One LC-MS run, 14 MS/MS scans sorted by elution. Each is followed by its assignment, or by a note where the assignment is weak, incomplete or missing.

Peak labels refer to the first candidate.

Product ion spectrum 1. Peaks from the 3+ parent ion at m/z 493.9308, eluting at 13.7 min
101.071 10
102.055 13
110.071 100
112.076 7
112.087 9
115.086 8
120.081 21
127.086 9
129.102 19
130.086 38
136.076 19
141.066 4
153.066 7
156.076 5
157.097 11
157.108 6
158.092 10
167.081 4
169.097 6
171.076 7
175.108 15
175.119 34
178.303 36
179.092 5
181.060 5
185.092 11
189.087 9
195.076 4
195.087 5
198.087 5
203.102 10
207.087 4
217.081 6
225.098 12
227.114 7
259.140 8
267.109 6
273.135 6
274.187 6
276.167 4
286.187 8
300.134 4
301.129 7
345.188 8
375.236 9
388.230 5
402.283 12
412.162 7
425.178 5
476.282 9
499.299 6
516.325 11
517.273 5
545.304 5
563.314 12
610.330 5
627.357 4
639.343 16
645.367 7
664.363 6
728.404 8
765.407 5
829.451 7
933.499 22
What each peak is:
- imm R-NH3, 112.09
- y1-H2O, 157.11
- y1-NH3, 158.09
- a2, 175.11
- y1, 175.12
- b2-H2O, 185.09
- b2, 203.10
- y2-NH3, 259.14
- y2, 276.17
- int TSR, 345.19
- y3, 375.24
- y4, 476.28
- y10++, 545.30
- y5, 563.31
- y12++, 639.34
- y6, 664.36
- y7, 765.41
- y9, 933.50
Putative peptide: TTTSRPATTSTVTR (high, 99%)
Precursor error: +1.1 ppm; Share of listed intensity explained: 28%; Protein match: PPM-type phosphatase domain-containing protein (O3P69_003117, A0AAW0UJC7); Organism: Scylla paramamosain

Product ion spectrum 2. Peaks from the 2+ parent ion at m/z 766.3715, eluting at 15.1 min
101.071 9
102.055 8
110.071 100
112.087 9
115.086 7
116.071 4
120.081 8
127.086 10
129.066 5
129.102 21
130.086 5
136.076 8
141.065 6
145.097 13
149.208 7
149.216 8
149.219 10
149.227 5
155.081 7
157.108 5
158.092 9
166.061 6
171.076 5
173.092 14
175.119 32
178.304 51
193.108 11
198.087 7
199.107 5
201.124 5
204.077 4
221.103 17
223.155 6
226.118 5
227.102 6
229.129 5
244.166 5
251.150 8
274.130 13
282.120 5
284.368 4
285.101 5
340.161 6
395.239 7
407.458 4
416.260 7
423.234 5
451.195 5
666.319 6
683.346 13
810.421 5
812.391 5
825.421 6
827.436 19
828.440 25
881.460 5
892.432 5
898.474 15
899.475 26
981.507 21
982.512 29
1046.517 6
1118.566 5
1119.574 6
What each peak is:
- imm H, 110.07
- imm R-NH3, 112.09
- a2, 145.10
- b2-H2O, 155.08
- y1-H2O, 157.11
- y1-NH3, 158.09
- b2, 173.09
- y1, 175.12
- a4, 395.24
- b4, 423.23
- y8-CH4SO, 827.44
- y9-CH4SO, 898.47
Putative peptide: TAIHM(+15.99)APSNSM(+15.99)ALR (low, 60%)

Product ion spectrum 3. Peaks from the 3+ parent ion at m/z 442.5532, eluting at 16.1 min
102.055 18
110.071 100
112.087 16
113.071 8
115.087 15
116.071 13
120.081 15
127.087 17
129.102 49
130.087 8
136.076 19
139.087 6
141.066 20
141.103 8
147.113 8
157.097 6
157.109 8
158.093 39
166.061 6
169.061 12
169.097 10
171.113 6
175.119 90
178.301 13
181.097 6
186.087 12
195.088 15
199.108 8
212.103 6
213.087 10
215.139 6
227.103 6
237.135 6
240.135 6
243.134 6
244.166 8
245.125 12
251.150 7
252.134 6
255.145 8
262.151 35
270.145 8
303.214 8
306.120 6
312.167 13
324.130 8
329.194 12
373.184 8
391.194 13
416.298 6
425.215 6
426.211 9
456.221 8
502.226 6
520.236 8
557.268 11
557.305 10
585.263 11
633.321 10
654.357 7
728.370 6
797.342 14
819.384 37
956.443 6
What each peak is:
- imm E, 102.06
- imm H, 110.07
- imm R-NH3, 112.09
- y1-H2O, 157.11
- a2, 158.09
- b2-NH3, 169.06
- y1, 175.12
- b2, 186.09
- int HG, 195.09
- int EL-CO, 215.14
- int EL, 243.13
- y2-NH3, 245.13
- int LH, 251.15
- y2, 262.15
- int HGE-H2O, 306.12
- int HGE, 324.13
- y3-H2O, 373.18
- y3, 391.19
- y4-H2O, 502.23
- y4, 520.24
- y5, 633.32
- y7, 819.38
- y8, 956.44
Putative peptide: ANALHGELEESR (high, 99%)
Precursor error: +0.5 ppm; Share of listed intensity explained: 53%; Protein match: Myosin heavy chain (O3P69_015199, A0AAW0T307); Organism: Scylla paramamosain

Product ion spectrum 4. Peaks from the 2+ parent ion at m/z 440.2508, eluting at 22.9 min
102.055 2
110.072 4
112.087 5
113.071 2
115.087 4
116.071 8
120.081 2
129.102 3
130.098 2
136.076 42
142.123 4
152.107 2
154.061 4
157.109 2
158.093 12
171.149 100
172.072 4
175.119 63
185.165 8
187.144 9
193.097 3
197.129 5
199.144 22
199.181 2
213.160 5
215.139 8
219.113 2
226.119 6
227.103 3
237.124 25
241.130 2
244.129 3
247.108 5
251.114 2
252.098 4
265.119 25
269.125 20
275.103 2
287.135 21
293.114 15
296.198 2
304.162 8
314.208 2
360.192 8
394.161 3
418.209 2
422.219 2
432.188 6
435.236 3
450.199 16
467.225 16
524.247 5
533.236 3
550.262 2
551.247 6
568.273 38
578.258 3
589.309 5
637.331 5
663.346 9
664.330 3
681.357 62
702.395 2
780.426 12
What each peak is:
- imm E, 102.06
- imm R-NH3, 112.09
- imm Y, 136.08
- y1-H2O, 157.11
- y1-NH3, 158.09
- a2, 171.15
- y1, 175.12
- int VL-CO, 185.17
- int LT-CO, 187.14
- int LT-H2O, 197.13
- b2, 199.14
- int VL, 213.16
- int LT, 215.14
- int TY-CO, 237.12
- int TY-H2O, 247.11
- int TY, 265.12
- int YE-H2O, 275.10
- y2-NH3, 287.14
- int YE, 293.11
- int VLT-H2O, 296.20
- y2, 304.16
- int VLT, 314.21
- int TYE, 394.16
- y3-NH3, 450.20
- y3, 467.23
- y4-H2O, 550.26
- y4-NH3, 551.25
- y4, 568.27
- y5-H2O, 663.35
- y5-NH3, 664.33
- y5, 681.36
- y6, 780.43
Putative peptide: VVLTYER (high, 99%)
Precursor error: +1.0 ppm; Share of listed intensity explained: 81%

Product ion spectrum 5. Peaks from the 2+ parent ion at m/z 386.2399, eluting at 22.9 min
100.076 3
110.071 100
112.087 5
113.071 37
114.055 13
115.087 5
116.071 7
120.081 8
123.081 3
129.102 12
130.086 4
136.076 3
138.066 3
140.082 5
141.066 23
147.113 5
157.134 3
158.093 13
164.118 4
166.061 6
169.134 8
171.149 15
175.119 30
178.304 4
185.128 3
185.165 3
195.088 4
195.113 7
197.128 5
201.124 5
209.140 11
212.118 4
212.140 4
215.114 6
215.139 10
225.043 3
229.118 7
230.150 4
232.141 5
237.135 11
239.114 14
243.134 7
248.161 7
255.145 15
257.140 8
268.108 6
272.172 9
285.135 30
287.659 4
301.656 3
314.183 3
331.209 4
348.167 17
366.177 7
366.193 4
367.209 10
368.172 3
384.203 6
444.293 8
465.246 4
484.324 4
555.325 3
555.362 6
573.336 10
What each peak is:
- imm R-NH3, 112.09
- y1-NH3, 158.09
- a2, 171.15
- y1, 175.12
- y2-NH3, 215.11
- y2, 232.14
- y3-NH3, 314.18
- y3, 331.21
- y4, 444.29
- y5-H2O, 555.33
- y5, 573.34
Putative peptide: VVELVGR (high, 99%)
Precursor error: +0.3 ppm; Share of listed intensity explained: 17%; Protein match: TOM1-like protein 2 (O3P69_014361, A0AAW0TAU5); Organism: Scylla paramamosain
Probable second peptide in the scan: HVEVHALVPR, 3+, precursor 386.22. Ions: b2 237.14, y2 272.17, b3 366.18, b4 465.25, y4 484.32, y5 555.36

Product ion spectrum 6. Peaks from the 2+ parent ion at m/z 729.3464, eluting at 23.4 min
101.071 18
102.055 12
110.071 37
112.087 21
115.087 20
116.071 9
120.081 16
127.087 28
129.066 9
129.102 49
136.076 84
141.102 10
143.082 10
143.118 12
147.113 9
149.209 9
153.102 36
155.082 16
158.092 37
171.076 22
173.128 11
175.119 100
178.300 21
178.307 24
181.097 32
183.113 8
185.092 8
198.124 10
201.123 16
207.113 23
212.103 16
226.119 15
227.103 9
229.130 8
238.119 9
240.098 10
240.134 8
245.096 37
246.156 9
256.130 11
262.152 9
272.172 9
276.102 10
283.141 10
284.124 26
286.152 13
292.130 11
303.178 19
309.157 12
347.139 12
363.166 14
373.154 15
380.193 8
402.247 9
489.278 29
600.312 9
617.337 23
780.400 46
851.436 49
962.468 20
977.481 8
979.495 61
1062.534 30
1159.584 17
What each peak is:
- imm Q, 101.07
- imm R-NH3, 112.09
- int GA, 129.07
- imm Y, 136.08
- y1-NH3, 158.09
- y1, 175.12
- a2, 207.11
- y2-NH3, 229.13
- int PM(+15.99), 245.10
- y2, 246.16
- int M(+15.99)Q, 276.10
- y3-NH3, 286.15
- int YQ, 292.13
- y3, 303.18
- int M(+15.99)QA, 347.14
- int QAY, 363.17
- int PM(+15.99)Q, 373.15
- y4, 402.25
- y5, 489.28
- y6-NH3, 600.31
- y6, 617.34
- y7, 780.40
- y8, 851.44
- y9-NH3, 962.47
- y9, 979.50
- y10-CH4SO, 1062.53
- y11-CH4SO, 1159.58
Putative peptide: AYPM(+15.99)QAYQSVGAR (high, 99%)
Precursor error: +0.9 ppm; Share of listed intensity explained: 55%; Protein match: Saccharopine dehydrogenase (NAD(+), L-glutamate-forming) (O3P69_019927, A0AAW0SM31); Organism: Scylla paramamosain

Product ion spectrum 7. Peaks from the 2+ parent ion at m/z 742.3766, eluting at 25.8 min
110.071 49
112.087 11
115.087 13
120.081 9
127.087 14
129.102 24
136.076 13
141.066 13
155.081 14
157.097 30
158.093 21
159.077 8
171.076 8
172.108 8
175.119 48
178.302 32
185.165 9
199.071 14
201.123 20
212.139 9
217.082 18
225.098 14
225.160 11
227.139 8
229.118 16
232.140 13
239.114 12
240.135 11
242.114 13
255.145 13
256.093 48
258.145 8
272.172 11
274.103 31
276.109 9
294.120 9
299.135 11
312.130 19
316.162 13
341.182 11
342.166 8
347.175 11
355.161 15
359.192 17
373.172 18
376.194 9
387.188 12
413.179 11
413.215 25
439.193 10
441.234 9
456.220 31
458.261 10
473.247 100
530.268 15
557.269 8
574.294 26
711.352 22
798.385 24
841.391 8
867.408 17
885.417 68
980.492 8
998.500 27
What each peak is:
- imm H, 110.07
- imm R-NH3, 112.09
- int PG-CO, 127.09
- a2, 129.10
- int GT-H2O, 141.07
- int PG, 155.08
- b2, 157.10
- y1-NH3, 158.09
- int GT, 159.08
- y1, 175.12
- int TD-H2O, 199.07
- int LS, 201.12
- int TD, 217.08
- int SH, 225.10
- int DL, 229.12
- y2, 232.14
- int HT, 239.11
- b3-H2O, 240.14
- int PGS, 242.11
- int GTD-H2O, 256.09
- b3, 258.15
- int GTD, 274.10
- int SSH-H2O, 294.12
- int PGSG, 299.14
- int SSH, 312.13
- y7-H2O++, 347.18
- b4-H2O, 355.16
- b4, 373.17
- y4, 376.19
- int GTDL, 387.19
- int SSHT, 413.18
- y5-NH3, 456.22
- y5, 473.25
- y6-NH3, 557.27
- y6, 574.29
- y7, 711.35
- y8, 798.39
- y9-H2O, 867.41
- y9, 885.42
- y10-H2O, 980.49
- y10, 998.50
Putative peptide: VGTDLLSSHTPGSGR (high, 99%)
Precursor error: -2.7 ppm; Share of listed intensity explained: 76%; Protein match: EGF-like domain-containing protein (O3P69_020382, A0AAW0TPR6); Organism: Scylla paramamosain

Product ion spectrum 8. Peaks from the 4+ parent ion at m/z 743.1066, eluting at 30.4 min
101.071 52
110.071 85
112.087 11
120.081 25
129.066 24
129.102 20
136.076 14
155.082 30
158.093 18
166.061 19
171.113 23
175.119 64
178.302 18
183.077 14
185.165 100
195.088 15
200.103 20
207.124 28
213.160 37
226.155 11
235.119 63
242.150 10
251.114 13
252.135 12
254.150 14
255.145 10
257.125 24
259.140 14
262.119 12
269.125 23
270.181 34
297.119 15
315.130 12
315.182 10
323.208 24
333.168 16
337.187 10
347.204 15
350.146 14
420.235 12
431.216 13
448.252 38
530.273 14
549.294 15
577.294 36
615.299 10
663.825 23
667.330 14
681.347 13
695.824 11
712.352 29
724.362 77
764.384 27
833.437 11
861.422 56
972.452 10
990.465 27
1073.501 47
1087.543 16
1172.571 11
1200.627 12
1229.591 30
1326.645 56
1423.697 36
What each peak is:
- imm Q, 101.07
- imm H, 110.07
- imm R-NH3, 112.09
- imm F, 120.08
- int GA, 129.07
- int PG, 155.08
- y1-NH3, 158.09
- int LG, 171.11
- y1, 175.12
- a2, 185.17
- int HG, 195.09
- int AQ, 200.10
- int PH-CO, 207.12
- b2, 213.16
- int PH, 235.12
- int LGA, 242.15
- int PPG, 252.14
- int PGV, 254.15
- int GAQ, 257.13
- y2-NH3, 259.14
- int FN, 262.12
- b3, 270.18
- int QAD, 315.13
- b4-H2O, 323.21
- y3, 347.20
- int DPH, 350.15
- int PHGK, 420.24
- y7++, 431.22
- y4, 448.25
- y5, 577.29
- y12-CH4SO++, 663.83
- int PHGKFN, 681.35
- y12++, 695.82
- y6, 724.36
- y7, 861.42
- y8-H2O, 972.45
- y8, 990.47
- y9-CH4SO, 1073.50
- y10-CH4SO, 1172.57
- y11-CH4SO, 1229.59
- y12-CH4SO, 1326.65
- y13-CH4SO, 1423.70
Putative peptide: VLGAQADPHGKFNM(+15.99)PPGVM(+15.99)EHFETATR (fairly high, 90%)
Precursor error: +0.4 ppm; Share of listed intensity explained: 79%

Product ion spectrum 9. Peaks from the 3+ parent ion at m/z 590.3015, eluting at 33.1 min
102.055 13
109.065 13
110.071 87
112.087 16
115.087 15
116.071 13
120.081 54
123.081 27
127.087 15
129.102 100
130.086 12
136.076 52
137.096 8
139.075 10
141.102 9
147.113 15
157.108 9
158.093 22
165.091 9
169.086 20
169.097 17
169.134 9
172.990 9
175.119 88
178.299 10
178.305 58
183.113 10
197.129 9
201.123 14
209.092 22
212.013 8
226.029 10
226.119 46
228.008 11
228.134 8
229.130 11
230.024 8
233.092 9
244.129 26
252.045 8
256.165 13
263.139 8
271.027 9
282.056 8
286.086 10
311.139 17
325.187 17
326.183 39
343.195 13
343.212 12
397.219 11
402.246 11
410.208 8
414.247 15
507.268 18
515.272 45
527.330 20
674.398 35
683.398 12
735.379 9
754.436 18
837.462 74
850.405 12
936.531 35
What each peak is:
- imm H, 110.07
- imm R-NH3, 112.09
- imm F, 120.08
- y1-H2O, 157.11
- y1-NH3, 158.09
- y1, 175.12
- y4, 507.27
- b4, 515.27
- y6, 735.38
- y7, 850.41
Putative peptide: RPFNPVAHDLDANFR (fairly high, 90%)
Precursor error: +1.2 ppm; Share of listed intensity explained: 26%; Protein match: Uncharacterized protein (O3P69_010616, A0AAW0TE53); Organism: Scylla paramamosain

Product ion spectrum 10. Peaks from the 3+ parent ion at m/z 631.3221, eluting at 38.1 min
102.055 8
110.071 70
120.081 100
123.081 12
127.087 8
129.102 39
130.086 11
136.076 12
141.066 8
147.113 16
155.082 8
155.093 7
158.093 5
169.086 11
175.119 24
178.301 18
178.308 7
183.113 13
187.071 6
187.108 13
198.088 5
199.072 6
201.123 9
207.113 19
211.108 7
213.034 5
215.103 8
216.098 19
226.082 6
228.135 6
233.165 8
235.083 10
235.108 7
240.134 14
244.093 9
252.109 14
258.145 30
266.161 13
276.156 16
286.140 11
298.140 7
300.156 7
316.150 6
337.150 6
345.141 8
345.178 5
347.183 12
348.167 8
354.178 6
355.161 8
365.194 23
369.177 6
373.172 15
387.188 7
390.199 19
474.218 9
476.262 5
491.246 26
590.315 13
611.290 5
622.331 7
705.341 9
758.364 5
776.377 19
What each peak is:
- imm E, 102.06
- imm H, 110.07
- imm F, 120.08
- y1-H2O, 129.10
- y1-NH3, 130.09
- y1, 147.11
- int VT-H2O, 183.11
- int AD, 187.07
- int DV-CO, 187.11
- int TN-H2O, 198.09
- int VT, 201.12
- int FS-CO, 207.11
- b2-NH3, 211.11
- int DV, 215.10
- int TN, 216.10
- int NE-H2O, 226.08
- b2, 228.14
- int FS, 235.11
- int NE, 244.09
- int NH, 252.11
- y2-H2O, 258.15
- int HK, 266.16
- y2, 276.16
- int ADV, 286.14
- int DVT-H2O, 298.14
- int IAD, 300.16
- int DVT, 316.15
- int TNE, 345.14
- b3-H2O, 347.18
- b3-NH3, 348.17
- b3, 365.19
- y3-NH3, 373.17
- int ADVT, 387.19
- y3, 390.20
- y4-NH3, 474.22
- b4-NH3, 476.26
- y4, 491.25
- y5, 590.32
- b5, 622.33
- y6, 705.34
- y7-H2O, 758.36
- y7, 776.38
Putative peptide: LNHKEFSFIADVTNEK (high, 99%)
Precursor error: -1.6 ppm; Share of listed intensity explained: 77%; Protein match: Tyrosinase copper-binding domain-containing protein (O3P69_015327, A0AAW0T6A2); Organism: Scylla paramamosain

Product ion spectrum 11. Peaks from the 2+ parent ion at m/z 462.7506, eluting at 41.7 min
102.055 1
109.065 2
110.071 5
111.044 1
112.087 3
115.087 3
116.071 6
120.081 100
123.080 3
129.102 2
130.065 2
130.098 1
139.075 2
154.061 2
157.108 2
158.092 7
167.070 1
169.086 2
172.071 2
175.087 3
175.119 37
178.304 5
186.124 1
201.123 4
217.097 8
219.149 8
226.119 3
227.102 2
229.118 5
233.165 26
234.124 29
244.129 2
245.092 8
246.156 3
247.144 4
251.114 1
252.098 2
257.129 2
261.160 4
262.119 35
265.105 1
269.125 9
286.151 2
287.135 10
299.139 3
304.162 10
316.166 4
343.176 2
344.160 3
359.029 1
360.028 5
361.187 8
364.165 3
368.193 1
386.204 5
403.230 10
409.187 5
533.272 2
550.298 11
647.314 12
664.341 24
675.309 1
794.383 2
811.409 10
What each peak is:
- imm E, 102.06
- imm R-NH3, 112.09
- imm F, 120.08
- y1-H2O, 157.11
- y1-NH3, 158.09
- y1, 175.12
- int VE-CO, 201.12
- int FV-CO, 219.15
- int VE, 229.12
- a2, 233.17
- int FN-CO, 234.12
- int FV, 247.14
- b2, 261.16
- int FN, 262.12
- y2-H2O, 286.15
- y2-NH3, 287.14
- y2, 304.16
- int NFV, 361.19
- y3-NH3, 386.20
- y3, 403.23
- int FNF, 409.19
- y4-NH3, 533.27
- y4, 550.30
- y5-NH3, 647.31
- y5, 664.34
- y6-NH3, 794.38
- y6, 811.41
Putative peptide: LFNFVER (high, 99%)
Precursor error: +0.2 ppm; Share of listed intensity explained: 78%; Protein match: Alpha-2-macroglobulin (a2m, S6DEP8); Organism: Scylla paramamosain

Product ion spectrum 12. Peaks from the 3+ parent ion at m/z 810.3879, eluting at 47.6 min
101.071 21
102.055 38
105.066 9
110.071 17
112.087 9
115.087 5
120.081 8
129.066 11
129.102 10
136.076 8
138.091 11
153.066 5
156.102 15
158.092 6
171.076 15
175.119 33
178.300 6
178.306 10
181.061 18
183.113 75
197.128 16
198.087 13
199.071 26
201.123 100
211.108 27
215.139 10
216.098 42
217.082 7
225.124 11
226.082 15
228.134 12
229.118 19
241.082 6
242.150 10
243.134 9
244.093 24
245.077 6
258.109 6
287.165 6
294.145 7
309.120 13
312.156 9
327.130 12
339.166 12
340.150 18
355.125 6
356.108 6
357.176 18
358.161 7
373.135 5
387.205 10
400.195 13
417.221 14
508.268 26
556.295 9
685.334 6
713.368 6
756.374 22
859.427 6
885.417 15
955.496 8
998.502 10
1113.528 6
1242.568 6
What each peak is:
- imm Q, 101.07
- a1, 102.06
- imm R-NH3, 112.09
- y1-NH3, 158.09
- y1, 175.12
- int SQ-H2O, 198.09
- int ES-H2O, 199.07
- a2, 201.12
- b2-H2O, 211.11
- int EL-CO, 215.14
- int SQ, 216.10
- int ES, 217.08
- int EL-H2O, 225.12
- int NE-H2O, 226.08
- int LN, 228.13
- b2, 229.12
- int QL, 242.15
- int EL, 243.13
- int NE, 244.09
- int ED, 245.08
- int QE, 258.11
- y4++, 287.17
- int LNE-H2O, 339.17
- b3-H2O, 340.15
- int QED-H2O, 355.13
- int LNE, 357.18
- b3, 358.16
- int QED, 373.14
- y6++, 387.21
- y3-NH3, 400.20
- y3, 417.22
- y8++, 508.27
- y4-NH3, 556.30
- y5-NH3, 685.33
- y6-NH3, 756.37
- y7-NH3, 885.42
- y8-NH3, 998.50
- y9-NH3, 1113.53
- y10-NH3, 1242.57
Putative peptide: EVESQLNELQEDLEAERNQR (fairly high, 90%)
Precursor error: -2.0 ppm; Share of listed intensity explained: 68%; Protein match: Myosin motor domain-containing protein (O3P69_018921, A0AAW0SHC1); Organism: Scylla paramamosain

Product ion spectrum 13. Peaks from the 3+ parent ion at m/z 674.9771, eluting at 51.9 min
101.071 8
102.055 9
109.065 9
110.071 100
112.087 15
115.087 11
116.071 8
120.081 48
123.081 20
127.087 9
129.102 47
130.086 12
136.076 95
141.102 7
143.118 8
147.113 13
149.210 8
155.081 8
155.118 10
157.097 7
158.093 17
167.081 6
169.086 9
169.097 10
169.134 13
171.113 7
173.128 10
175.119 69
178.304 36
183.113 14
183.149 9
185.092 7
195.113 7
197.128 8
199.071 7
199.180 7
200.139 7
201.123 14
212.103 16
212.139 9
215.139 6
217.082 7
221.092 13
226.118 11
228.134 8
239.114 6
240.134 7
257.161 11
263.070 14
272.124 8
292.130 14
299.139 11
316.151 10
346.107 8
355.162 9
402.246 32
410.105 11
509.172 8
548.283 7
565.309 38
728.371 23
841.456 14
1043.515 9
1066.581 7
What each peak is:
- imm R-NH3, 112.09
- a2, 129.10
- imm Y, 136.08
- b2, 157.10
- y1-NH3, 158.09
- y1, 175.12
- int GAV, 228.13
- y2-NH3, 257.16
- b3, 272.12
- int YGA, 292.13
- int DTV, 316.15
- b4-H2O, 355.16
- y4, 402.25
- int DM(+15.99)M(+15.99), 410.11
- int VDM(+15.99)M(+15.99), 509.17
- y5-NH3, 548.28
- y5, 565.31
- y6, 728.37
- y7, 841.46
- y9, 1043.52
Putative peptide: VGDTVDM(+15.99)M(+15.99)VSDLYYGAVR (fairly high, 90%)
Precursor error: +1.0 ppm; Share of listed intensity explained: 44%

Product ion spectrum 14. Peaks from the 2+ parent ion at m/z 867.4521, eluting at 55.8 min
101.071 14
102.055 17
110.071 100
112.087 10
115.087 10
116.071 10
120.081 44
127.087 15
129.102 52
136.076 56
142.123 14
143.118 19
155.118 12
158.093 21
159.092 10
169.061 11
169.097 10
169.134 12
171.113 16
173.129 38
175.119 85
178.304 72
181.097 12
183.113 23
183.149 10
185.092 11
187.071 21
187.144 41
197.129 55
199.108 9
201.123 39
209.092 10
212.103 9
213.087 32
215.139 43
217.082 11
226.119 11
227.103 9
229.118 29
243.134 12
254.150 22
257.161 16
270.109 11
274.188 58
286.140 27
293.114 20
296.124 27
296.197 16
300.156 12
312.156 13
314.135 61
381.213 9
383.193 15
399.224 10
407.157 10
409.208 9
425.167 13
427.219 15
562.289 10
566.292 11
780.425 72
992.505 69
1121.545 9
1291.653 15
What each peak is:
- imm E, 102.06
- imm R-NH3, 112.09
- imm Y, 136.08
- y1-NH3, 158.09
- y1, 175.12
- a2, 187.14
- b2-H2O, 197.13
- b2, 215.14
- y2-NH3, 257.16
- y2, 274.19
- int VEG, 286.14
- int PDT-H2O, 296.12
- b3-H2O, 296.20
- int EGL, 300.16
- int PDT, 314.14
- int VEGL, 399.22
- int PDTL, 427.22
- y4, 566.29
- y6, 780.43
- y8, 992.51
- y9, 1121.55
- y11, 1291.65
Putative peptide: LTVEGLEPDTLYEVR (high, 99%)
Precursor error: +0.8 ppm; Share of listed intensity explained: 47%; Protein match: Epidermal cell surface receptor (O3P69_006595, A0AAW0U3A4); Organism: Scylla paramamosain

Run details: The origin of the sample is Scylla paramamosain. The proteins had been digested by trypsin. Peptides were fragmented with HCD and the spectra were recorded on Orbitrap Fusion Lumos.